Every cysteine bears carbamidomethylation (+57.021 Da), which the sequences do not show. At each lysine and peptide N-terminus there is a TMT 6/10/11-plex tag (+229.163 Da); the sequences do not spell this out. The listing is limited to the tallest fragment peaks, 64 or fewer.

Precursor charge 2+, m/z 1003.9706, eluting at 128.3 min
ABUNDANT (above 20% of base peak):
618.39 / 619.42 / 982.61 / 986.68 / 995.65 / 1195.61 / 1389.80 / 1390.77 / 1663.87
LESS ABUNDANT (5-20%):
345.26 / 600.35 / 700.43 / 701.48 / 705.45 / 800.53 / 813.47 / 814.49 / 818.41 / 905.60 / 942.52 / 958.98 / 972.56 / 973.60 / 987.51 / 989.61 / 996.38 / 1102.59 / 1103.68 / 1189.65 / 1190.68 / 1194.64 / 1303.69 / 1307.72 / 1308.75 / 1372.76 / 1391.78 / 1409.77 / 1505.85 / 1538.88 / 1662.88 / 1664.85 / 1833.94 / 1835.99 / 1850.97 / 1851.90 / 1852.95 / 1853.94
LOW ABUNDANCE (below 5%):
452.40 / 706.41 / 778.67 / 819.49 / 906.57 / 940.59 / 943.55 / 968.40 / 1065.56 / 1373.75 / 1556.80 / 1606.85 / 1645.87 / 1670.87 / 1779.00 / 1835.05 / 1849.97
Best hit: DGTDSLSCELTFNYR
Assignment confidence: very high
PTMs: only the fixed ones; Calculated monoisotopic mass: 2005.9254 Da; Matched intensity: 51%; Protein match: Uncharacterized protein (H60a, Q3TM01); Position in protein: 30-44; Species: Mus musculus; Observed mass: 2005.927 Da; Cleavage: one end was not made by the enzyme; Residues the ladder does not order: G2-D4, T11-F12, N13-R15
Interpreted peaks: 452.40 (y3 +NYR), 700.43 (y5 +TF), 813.47 (y6 +L), 942.52 (y7 +E), 1102.59 (y8 +C), 1189.65 (y9 +S), 1389.80 (y11 +SL), 1662.88 (y14 +GTD), 345.26 (b1 +D), 618.39 (b4 +GTD), 705.45 (b5 +S), 818.41 (b6 +L), 905.60 (b7 +S), 1065.56 (b8 +C), 1194.64 (b9 +E), 1307.72 (b10 +L), 1372.76 (y11-17), 1645.87 (y14-17), 600.35 (b4-18), 800.53 (b6-18), 1390.77 (b11-18), 619.42 (b4 M+1), 706.41 (b5 M+1), 814.49 (y6 M+1), 819.49 (b6 M+1), 906.57 (b7 M+1), 1373.75 (y11-17 M+1), 1391.78 (b11-18 M+1)

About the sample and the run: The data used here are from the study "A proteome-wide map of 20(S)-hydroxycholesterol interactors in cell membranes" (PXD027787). This sample is of Mus musculus origin. Sample conditions: strain: NIH3T3; material: cell lysate; extract: biotinylated 20(S)-hydroxycholesterol probe pulldown; method: TMT10plex labelling, real-time search. enzyme=trypsin. Fragment ions were generated by CID. Fragment masses are of low resolution, good to about 0.5 m/z.